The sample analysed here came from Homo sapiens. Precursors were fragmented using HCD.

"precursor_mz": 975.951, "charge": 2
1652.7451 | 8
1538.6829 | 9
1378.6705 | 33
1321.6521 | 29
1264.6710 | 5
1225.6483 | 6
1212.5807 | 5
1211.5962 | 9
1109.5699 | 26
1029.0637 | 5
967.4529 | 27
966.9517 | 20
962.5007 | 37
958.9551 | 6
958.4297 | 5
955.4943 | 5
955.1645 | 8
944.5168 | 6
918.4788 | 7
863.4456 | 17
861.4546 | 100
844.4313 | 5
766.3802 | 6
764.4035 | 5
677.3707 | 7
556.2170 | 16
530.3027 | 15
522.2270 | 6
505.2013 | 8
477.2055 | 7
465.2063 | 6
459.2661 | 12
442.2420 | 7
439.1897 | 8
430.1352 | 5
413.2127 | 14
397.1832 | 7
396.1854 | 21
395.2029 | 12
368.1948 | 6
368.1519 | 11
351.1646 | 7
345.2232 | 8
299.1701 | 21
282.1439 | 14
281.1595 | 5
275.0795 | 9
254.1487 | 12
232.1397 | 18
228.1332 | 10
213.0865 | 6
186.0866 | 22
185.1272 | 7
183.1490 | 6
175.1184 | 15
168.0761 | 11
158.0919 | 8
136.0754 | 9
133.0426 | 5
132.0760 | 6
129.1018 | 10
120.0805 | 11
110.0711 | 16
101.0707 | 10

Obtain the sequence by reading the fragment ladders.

Precursor at m/z 975.951 and 2+, hence neutral mass 1949.887 Da.

From the C-terminus, the y series, with water plus one proton (19.018) as its origin:
y1 175.1184: +156.1006 = R
y2 232.1397: +57.0213 = G
y3 345.2232: +113.0835 = L/I
y4 459.2661: +114.0429 = N
y5 530.3027: +71.0366 = A
y6 677.3707: +147.0680 = F
y7 764.4035: +87.0328 = S
y8 861.4546: +97.0511 = P
y9 962.5007: +101.0461 = T
y10 1109.5699: +147.0692 = F
y12 1321.6521: +212.0822 = a gap that could be D + P
y13 1378.6705: +57.0184 = G
y15 1652.7451: +274.0746 = a gap that could be C(+57.02) + N
Spacing between the final y ion and MH+: 298.15 = an unread stretch

b ladder (N-terminus first), start = proton (1.007):
b2 186.0866: +185.0793 = a gap that could be A + N, or G + Q
b3 299.1701: +113.0835 = L/I
b4 413.2127: +114.0426 = N

From b 413.2127, y 1378.6705 and the neutral mass: 160.02 = C(+57.02)

From these steps alone: [185.0793 Da]LNC[+57.0215]G[212.0822 Da]FTPSFANLGR. Mass does not tell L from I, so L stands for either.

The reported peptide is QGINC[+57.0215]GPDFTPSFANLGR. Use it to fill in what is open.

185.0793 = QG (calculated 185.080)
212.0822 = PD (calculated 212.080)
Peptide mass: 1949.905 Da (calculated).

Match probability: 90%
Fragment matches: 175.1184: y1, 232.1397: y2, 345.2232: y3, 459.2661: y4, 530.3027: y5, 677.3707: y6, 764.4035: y7, 861.4546: y8, 962.5007: y9, 1109.5699: y10, 1321.6521: y12, 1378.6705: y13, 1652.7451: y15, 186.0866: b2, 299.1701: b3, 413.2127: b4, 442.2420: y4-17, 844.4313: y8-17, 168.0761: b2-18, 281.1595: b3-18, 282.1439: b3-17, 395.2029: b4-18, 396.1854: b4-17, 556.2170: b5-17, 101.0707: a1, 158.0919: a2, 966.9517: prec-18^2, 213.0865: int. PD, 228.1332: int. IN, 275.0795: int. NC[+57.0215], 430.1352: int. C[+57.0215]GPD, 120.0805: imm(F), 133.0426: imm(C(cam)), 967.4529: prec-18^2 isotope